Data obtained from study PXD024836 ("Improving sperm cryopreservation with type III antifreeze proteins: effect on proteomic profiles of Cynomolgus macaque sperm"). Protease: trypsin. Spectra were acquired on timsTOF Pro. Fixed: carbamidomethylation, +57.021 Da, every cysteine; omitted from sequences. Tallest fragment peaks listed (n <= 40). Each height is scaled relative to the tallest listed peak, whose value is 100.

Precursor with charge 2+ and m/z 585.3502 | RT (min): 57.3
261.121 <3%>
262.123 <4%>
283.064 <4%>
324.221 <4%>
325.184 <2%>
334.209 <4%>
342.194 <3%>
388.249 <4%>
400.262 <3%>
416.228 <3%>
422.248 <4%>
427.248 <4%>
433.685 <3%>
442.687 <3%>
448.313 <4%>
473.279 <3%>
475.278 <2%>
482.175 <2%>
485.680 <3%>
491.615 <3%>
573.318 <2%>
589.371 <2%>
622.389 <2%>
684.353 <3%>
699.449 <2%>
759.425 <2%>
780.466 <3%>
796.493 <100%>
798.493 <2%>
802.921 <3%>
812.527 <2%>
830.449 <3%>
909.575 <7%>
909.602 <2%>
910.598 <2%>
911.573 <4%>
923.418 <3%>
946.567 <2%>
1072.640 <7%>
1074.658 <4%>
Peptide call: PYIPLIQGLR
Confidence: 99%
PTMs: none | Elemental formula: C56H92N14O13 | Monoisotopic mass: 1168.6968 Da | Mass error: -9.4 ppm | Explained intensity: 56% | Bonds covered: 5 of 9 | Order taken from the database: Q7-R10
Assignments: 261.121 b2, 473.279 y4, 622.389 PLIQGL internal, 699.449 y6, 796.493 y7, 909.575 y8, 1072.640 y9